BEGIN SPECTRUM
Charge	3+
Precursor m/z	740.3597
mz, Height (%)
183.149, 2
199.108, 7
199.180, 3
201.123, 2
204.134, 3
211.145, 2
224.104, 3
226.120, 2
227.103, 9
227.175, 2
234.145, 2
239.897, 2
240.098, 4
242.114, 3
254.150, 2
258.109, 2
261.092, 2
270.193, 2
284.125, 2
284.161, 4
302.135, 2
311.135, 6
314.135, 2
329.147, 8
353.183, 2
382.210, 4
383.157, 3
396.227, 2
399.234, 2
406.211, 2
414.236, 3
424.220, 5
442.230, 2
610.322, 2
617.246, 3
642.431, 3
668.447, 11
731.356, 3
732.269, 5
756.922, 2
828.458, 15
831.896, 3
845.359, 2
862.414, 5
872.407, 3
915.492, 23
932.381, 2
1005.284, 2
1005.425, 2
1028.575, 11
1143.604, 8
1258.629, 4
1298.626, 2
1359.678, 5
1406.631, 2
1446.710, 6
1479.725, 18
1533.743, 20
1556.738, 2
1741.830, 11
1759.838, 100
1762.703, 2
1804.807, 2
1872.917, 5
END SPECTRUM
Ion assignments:
m/z 204.134: y2
m/z 828.458: y7
m/z 915.492: y8
m/z 1028.575: y9
m/z 1143.604: y10
m/z 1258.629: y11
m/z 1359.678: y12
m/z 1446.710: y13
m/z 1533.743: y14
m/z 831.896: y15²⁺
m/z 1759.838: y16
m/z 1872.917: y17
m/z 1741.830: y16-H2O
m/z 242.114: b3-H2O
m/z 329.147: b4-H2O
m/z 442.230: b5-H2O
m/z 183.149: internal LP-CO
m/z 199.108: internal PE-CO
m/z 201.123: internal SL
m/z 211.145: internal LP
m/z 227.103: internal PE
m/z 270.193: internal LR
m/z 314.135: internal PES
m/z 399.234: internal LRE
m/z 617.246: internal PESSTD
Peptide call: ASTSLPESSTDDISPLREEGK, near certain
PTMs: none
Formula: C91H151N25O39
Monoisotopic mass: 2218.0601 Da
Explained intensity: 67%
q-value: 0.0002
Protein: Uncharacterized protein YOL036W (YOL036W, Q08206)
Protein positions: 593-613
Order taken from the database: A1-S4, P15-E19, G20-K21

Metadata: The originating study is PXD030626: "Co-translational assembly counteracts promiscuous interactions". Sample: Saccharomyces cerevisiae. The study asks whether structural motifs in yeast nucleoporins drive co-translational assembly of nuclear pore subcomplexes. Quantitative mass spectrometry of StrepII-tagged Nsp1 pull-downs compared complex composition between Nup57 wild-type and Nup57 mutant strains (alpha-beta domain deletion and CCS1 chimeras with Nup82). Recorded for this sample: material: affinity pull-down eluate. Cleavage enzyme: trypsin. Acquisition was done on Orbitrap Fusion Lumos. Processing: isotope clusters collapsed and converted to charge 1; other peaks left as measured.